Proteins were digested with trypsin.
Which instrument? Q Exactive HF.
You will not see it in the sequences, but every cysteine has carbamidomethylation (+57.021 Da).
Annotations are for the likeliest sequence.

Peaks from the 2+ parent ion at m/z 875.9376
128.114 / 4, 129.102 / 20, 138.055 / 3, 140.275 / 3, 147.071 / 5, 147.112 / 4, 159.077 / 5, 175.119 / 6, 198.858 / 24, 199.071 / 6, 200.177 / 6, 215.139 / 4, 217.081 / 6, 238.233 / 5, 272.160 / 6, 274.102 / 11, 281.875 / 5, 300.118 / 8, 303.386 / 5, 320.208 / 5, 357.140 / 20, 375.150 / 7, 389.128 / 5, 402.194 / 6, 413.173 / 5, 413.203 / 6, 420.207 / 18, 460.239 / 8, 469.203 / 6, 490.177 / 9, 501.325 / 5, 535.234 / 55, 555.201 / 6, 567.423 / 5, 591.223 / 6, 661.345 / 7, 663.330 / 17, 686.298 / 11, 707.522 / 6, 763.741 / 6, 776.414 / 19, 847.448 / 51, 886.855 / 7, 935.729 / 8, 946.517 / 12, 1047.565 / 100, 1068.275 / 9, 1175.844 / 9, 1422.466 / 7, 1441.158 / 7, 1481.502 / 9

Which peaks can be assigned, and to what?
* 129.102 = y1-H2O
* 147.112 = y1
* 159.077 = TG internal
* 199.071 = b2-H2O
* 215.139 = TI internal
* 217.081 = b2
* 272.160 = TVA internal
* 274.102 = TGD internal
* 300.118 = b3-H2O
* 357.140 = b4-H2O
* 375.150 = b4
* 389.128 = DGSE internal
* 402.194 = y4-H2O
* 420.207 = y4
* 490.177 = b5
* 535.234 = y5
* 591.223 = b6
* 663.330 = y6
* 686.298 = b7-H2O
* 776.414 = y7
* 847.448 = y8
* 946.517 = y9
* 1047.565 = y10

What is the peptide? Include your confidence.
DTTGDTITVALKDGSEK
P(correct): 0.99